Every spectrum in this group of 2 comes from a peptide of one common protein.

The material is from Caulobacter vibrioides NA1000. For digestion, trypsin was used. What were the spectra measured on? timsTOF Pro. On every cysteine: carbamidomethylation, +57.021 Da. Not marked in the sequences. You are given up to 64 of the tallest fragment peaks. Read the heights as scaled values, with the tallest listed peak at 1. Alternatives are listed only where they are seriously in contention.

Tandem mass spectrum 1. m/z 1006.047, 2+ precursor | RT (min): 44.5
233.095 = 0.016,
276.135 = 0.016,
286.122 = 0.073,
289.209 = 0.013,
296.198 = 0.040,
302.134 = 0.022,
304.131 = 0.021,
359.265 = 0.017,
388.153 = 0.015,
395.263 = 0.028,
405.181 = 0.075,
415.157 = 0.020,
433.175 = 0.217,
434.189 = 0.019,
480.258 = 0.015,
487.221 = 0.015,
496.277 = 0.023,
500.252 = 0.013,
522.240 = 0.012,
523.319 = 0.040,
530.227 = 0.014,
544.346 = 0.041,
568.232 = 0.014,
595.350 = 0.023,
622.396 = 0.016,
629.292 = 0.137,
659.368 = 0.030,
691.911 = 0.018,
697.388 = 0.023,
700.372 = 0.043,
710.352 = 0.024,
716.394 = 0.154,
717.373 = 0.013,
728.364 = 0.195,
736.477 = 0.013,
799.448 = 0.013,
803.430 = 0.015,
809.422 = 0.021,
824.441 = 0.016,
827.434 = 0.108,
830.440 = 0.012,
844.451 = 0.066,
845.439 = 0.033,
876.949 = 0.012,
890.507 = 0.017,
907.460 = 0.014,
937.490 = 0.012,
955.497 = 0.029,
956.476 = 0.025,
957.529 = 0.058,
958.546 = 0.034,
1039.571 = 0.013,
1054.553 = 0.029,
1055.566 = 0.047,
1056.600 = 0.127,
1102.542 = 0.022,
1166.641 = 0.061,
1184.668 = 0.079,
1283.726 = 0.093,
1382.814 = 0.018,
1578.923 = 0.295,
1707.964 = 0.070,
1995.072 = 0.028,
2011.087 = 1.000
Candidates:
  MTAEPVVVQVLQGDNAVLK (99%)
Peak assignments: y_3 at 359.265 | y_5 at 544.346 | y_6 at 659.368 | y_7 at 716.394 | y_8 at 844.451 | y_9 at 957.529 | y_10 at 1056.600 | y_11 at 1184.668 | y_12 at 1283.726 | y_13 at 1382.814 | y_13++ at 691.911 | y_15 at 1578.923 | y_16 at 1707.964 | b_2 at 233.095 | b_3 at 304.131 | b_4 at 433.175 | b_5 at 530.227 | b_6 at 629.292 | b_7 at 728.364 | b_8 at 827.434 | b_9 at 955.497 | b_10 at 1054.553 | y_10-NH3 at 1039.571 | y_11-H2O at 1166.641 | b_3-H2O at 286.122 | b_4-H2O at 415.157 | b_7-H2O at 710.352 | b_8-H2O at 809.422 | b_9-H2O at 937.490 | a_3 at 276.135 | a_4 at 405.181 | a_7 at 700.372 | p at 2011.087 | PVV internal at 296.198 | TAE internal at 302.134 | PVVV internal at 395.263 | PVVVQ internal at 523.319 | PVVVQV internal at 622.396

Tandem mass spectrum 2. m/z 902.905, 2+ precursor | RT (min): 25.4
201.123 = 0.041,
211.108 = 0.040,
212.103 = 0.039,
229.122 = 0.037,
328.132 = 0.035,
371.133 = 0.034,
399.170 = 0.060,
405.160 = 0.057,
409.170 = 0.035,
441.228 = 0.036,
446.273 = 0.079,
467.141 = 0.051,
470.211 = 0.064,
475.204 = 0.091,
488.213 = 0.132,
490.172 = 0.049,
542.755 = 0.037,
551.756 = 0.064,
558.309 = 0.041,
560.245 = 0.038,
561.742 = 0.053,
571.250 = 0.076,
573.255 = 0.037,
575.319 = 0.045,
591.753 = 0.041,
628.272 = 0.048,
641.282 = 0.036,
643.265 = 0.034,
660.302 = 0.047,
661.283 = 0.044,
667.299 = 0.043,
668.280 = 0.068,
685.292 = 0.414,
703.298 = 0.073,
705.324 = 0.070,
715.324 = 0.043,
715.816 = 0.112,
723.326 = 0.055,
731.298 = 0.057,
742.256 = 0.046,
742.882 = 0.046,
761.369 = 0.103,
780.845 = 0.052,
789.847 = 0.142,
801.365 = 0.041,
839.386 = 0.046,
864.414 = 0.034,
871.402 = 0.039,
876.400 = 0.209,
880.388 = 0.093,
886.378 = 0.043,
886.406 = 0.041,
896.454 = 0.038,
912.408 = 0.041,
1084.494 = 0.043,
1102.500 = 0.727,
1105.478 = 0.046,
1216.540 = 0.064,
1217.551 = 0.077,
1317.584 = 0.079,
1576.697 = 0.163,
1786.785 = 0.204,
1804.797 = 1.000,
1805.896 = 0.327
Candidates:
  EVMGATNPEN(deam)ADEGTIR (99%)
Peak assignments: y_4 at 446.273 | y_5 at 575.319 | y_7 at 761.369 | y_8 at 876.400 | y_10 at 1102.500 | y_10++ at 551.756 | y_11 at 1216.540 | y_12 at 1317.584 | y_14++ at 723.326 | y_15 at 1576.697 | b_2 at 229.122 | b_5 at 488.213 | b_7 at 703.298 | y_10-H2O at 1084.494 | y_10-H2O++ at 542.755 | b_2-H2O at 211.108 | b_4-H2O at 399.170 | b_5-H2O at 470.211 | b_6-H2O at 571.250 | b_7-H2O at 685.292 | a_2 at 201.123 | p at 1804.797 | NP internal at 212.103 | y_11 isotope at 1217.551

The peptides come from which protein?
Nucleoside diphosphate kinase (ndk, B8GW43).

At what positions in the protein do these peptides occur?
MTAEPVVVQVLQGDNAVLK (66-84), EVMGATNPENADEGTIR (87-103).

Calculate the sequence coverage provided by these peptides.
36 of 139 residues; coverage 26%.